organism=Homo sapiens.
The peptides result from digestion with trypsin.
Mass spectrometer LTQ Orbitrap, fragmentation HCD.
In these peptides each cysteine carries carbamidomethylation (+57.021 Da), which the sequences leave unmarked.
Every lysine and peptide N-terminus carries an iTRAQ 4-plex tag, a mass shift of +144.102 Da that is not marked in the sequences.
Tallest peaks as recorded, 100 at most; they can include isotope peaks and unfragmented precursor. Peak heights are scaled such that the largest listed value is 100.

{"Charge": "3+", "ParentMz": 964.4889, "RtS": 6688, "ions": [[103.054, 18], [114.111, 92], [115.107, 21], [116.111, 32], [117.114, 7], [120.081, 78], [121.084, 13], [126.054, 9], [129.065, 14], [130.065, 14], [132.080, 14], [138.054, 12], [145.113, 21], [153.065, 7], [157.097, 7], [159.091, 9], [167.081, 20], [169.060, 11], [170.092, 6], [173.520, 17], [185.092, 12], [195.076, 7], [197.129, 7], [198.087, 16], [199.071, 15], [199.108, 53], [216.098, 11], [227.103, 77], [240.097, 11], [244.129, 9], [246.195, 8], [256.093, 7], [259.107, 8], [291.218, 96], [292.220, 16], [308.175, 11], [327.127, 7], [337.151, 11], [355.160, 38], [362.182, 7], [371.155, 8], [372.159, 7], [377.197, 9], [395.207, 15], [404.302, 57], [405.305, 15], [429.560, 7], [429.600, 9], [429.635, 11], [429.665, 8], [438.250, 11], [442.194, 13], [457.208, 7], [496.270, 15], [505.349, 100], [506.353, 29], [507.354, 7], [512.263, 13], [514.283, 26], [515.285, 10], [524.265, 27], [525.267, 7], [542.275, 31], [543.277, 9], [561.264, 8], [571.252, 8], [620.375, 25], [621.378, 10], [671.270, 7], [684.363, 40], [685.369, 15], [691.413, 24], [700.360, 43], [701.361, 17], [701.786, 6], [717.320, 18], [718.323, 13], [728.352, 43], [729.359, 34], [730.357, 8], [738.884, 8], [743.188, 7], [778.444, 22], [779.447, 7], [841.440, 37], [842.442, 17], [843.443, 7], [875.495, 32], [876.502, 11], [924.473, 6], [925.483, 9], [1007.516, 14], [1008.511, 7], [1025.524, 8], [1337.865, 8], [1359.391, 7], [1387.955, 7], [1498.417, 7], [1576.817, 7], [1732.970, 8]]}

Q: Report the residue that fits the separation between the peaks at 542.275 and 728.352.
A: The observed gap, 186.077, agrees with the residue mass of tryptophan (W), 186.079.

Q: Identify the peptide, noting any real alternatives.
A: YSFWLTTIPEQSFQGSPSADTLK (0.99)

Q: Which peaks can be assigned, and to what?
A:
reporter 114.111
reporter 115.107
reporter 116.111
reporter 117.114
imm. F 120.081
imm. F isotope 121.084
internal-SP-CO 157.097
imm. W 159.091
internal-SP-H2O 167.081
internal-SP 185.092
internal-QS-H2O 198.087
internal-PE-CO 199.108
internal-QS 216.098
internal-PE 227.103
y1 291.218
y1 isotope 292.220
b1 308.175
internal-PEQ-H2O 337.151
internal-PEQ 355.160
internal-PSAD 371.155
b2-H2O 377.197
b2 395.207
y2 404.302
y2 isotope 405.305
y7 2+ 438.250
internal-PEQS 442.194
y3 505.349
y3 isotope 506.353
y3 2nd isotope 507.354
a3 514.283
a3 isotope 515.285
b3-H2O 524.265
b3-H2O isotope 525.267
b3 542.275
b3 isotope 543.277
y4 620.375
y4 isotope 621.378
y5 691.413
a4 700.360
a4 isotope 701.361
internal-PEQSFQ 717.320
internal-PEQSFQ isotope 718.323
b4 728.352
b4 isotope 729.359
b4 2nd isotope 730.357
y6 778.444
y6 isotope 779.447
b5 841.440
b5 isotope 842.442
b5 2nd isotope 843.443
y7 875.495
y7 isotope 876.502
b6-H2O 924.473
b7-H2O 1025.524

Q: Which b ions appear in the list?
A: b1, b2, b3, b4 and b5.

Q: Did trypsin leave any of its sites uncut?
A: No.

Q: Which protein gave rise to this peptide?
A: Collagen alpha-2(IV) chain (COL4A2, P08572), residues 1672 to 1694.

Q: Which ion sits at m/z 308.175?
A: m/z 308.175 is assigned as b1, that is, the first residue (Y), charge 1+.